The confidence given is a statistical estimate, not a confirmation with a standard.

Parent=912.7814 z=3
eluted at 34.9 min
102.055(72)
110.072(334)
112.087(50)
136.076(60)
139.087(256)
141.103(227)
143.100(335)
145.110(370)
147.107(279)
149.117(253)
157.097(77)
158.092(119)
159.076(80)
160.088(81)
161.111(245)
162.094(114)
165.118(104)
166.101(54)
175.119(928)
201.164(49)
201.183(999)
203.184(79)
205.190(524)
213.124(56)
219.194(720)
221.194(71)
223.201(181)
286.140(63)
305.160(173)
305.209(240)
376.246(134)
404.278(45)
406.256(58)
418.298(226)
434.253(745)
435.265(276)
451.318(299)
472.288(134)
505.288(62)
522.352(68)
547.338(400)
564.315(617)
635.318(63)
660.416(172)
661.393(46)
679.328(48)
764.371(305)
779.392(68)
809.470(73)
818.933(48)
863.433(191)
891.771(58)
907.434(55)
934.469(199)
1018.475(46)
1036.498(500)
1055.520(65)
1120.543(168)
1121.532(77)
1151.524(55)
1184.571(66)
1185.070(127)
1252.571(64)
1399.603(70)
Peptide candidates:
- [iTRAQ8plex]-ELLTTM[Oxidation]GDRFTDEEVDELFR - 99%
Modifications: an iTRAQ 8-plex tag on the N-terminus and oxidation on M6
Molecular formula: C111[13C]7H186N29[15N]O42S
Mass error: -1.6 ppm
Intensity explained: 34%
Bonds covered: 10 of 19
Residues the ladder does not order: T4-F10, E13-V15, L18-F19
Marked peaks: 175.12 y1, 434.25 b1, 564.32 y4, 1036.50 y8, 547.34 b2, 435.27 y3, 305.16 y2-NH3, 660.42 b3, 158.09 y1-NH3, 102.06 Imm-E, 1252.57 y10, 406.26 a1, 1151.52 y9, 112.09 Imm-R-NH3, 679.33 y5, 1018.48 y8-H2O

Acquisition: Organism: Acanthochromis polyacanthus. Recorded for this sample: material: whole brain; time: juvenile, 5 weeks old; extract: protein, tryptic peptides, SCX fractionated; mixed channels: control and elevated CO2 (short-term, long-term, inter-generational) for sensitive and tolerant parental phenotypes. The digestion used trypsin. Spectra from Q Exactive HF.